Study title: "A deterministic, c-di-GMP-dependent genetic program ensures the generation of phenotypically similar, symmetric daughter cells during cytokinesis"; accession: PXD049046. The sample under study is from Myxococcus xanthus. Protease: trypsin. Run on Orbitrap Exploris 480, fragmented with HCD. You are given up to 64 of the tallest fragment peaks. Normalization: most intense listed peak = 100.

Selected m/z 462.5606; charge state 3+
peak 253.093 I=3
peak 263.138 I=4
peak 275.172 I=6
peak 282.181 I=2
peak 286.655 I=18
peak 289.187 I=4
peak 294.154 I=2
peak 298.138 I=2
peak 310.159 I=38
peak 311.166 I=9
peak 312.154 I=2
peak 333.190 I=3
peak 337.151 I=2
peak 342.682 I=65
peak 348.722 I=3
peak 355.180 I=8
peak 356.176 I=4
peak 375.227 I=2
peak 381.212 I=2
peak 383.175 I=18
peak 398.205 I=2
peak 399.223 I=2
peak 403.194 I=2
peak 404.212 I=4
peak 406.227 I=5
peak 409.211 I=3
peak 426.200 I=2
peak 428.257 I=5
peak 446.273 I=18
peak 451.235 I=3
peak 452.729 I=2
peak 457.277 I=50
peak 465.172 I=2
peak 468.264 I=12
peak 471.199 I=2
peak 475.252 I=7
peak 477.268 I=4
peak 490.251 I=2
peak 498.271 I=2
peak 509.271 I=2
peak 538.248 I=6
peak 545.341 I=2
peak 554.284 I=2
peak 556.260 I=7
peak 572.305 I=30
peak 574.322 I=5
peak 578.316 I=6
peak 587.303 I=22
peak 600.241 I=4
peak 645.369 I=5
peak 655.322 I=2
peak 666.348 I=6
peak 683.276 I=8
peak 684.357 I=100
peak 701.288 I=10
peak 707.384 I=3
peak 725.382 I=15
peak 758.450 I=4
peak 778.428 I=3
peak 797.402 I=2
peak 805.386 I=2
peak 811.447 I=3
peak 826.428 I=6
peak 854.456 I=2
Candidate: AFHDETLPAEGAK (very strong)
Modified residues: none
Calculated mass: 1384.6623 Da
Mass error: -1.7 ppm
Explained intensity: 17%
Backbone bonds with an ion: 8 of 12
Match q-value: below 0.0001
Protein: Phosphomethylpyrimidine synthase (thiC, Q1D4L3)
Protein positions: 556-568
Measured neutral mass: 1384.660 Da
Peaks accounted for: {"y3": 275.172, "y4": 404.212, "y5": 475.252, "y6": 572.305, "y6++": 286.655, "b3": 356.176, "b4": 471.199, "b5": 600.241, "b6": 701.288, "b10++": 556.260, "b6-H2O": 683.276}
Likely interfering peptide: VTFTTTGAK (2+, m/z 463.25): y5 477.268, y6 578.316, y7 725.382, y8 826.428